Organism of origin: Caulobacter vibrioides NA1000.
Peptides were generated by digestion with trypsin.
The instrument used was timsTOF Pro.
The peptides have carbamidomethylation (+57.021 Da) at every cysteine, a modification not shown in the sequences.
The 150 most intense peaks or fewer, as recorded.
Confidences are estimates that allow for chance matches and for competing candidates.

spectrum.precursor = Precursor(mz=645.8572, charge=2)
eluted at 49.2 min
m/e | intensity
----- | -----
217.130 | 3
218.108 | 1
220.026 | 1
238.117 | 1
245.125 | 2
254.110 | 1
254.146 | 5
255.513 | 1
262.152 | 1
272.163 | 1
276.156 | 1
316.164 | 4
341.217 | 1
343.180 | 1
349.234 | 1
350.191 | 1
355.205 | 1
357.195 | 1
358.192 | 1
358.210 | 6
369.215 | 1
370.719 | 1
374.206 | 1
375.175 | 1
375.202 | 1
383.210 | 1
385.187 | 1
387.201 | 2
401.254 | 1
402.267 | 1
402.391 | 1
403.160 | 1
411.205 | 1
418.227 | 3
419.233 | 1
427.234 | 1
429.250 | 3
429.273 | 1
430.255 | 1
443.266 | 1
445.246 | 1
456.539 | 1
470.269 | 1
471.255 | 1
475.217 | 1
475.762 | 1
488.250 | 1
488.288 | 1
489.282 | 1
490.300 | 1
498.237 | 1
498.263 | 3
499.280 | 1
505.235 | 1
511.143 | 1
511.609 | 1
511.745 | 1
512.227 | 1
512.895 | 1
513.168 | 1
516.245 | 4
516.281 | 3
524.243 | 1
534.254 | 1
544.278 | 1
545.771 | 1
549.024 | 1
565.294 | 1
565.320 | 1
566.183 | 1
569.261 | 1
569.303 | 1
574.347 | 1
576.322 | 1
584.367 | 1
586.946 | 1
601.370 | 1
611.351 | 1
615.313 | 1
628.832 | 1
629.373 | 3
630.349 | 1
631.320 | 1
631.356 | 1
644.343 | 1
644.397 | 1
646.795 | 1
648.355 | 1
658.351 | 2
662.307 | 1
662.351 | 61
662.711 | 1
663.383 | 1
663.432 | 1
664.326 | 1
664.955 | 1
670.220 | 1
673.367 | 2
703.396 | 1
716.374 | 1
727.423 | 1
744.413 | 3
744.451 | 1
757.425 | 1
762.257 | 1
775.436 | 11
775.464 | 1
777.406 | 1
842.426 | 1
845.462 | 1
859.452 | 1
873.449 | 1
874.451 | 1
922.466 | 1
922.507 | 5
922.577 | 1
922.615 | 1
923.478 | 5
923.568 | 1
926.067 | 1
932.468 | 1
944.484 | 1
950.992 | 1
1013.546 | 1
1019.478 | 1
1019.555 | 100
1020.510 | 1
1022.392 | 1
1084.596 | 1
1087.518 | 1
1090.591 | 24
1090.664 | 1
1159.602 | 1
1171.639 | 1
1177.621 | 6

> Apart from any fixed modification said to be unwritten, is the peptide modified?
Negative.

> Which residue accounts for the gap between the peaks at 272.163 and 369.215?
The gap amounts to 97.052; the matching residue is proline (P) at residue mass 97.053.

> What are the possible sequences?
ISAPFIPFAAEK, confident, 99%

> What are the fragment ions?
1019.56: y9, 662.35: y6, 1090.59: y10, 775.44: y7, 1177.62: y11, 358.21: PFI internal, 922.51: y8, 254.15: b3-H2O, 316.16: APF internal, 516.25: PFAAE internal, 418.23: y4, 429.25: APFI internal, 516.28: b5, 629.37: b6, 673.37: PFIPFA internal, 387.20: PFAA internal, 430.26: APFI internal isotope, 419.23: y4 isotope, 601.37: a6, 611.35: b6-H2O, 276.16: y2, 488.29: a5, 757.43: y7-H2O, 1159.60: y11-H2O, 272.16: b3, 341.22: a4, 369.22: b4, 565.29: y5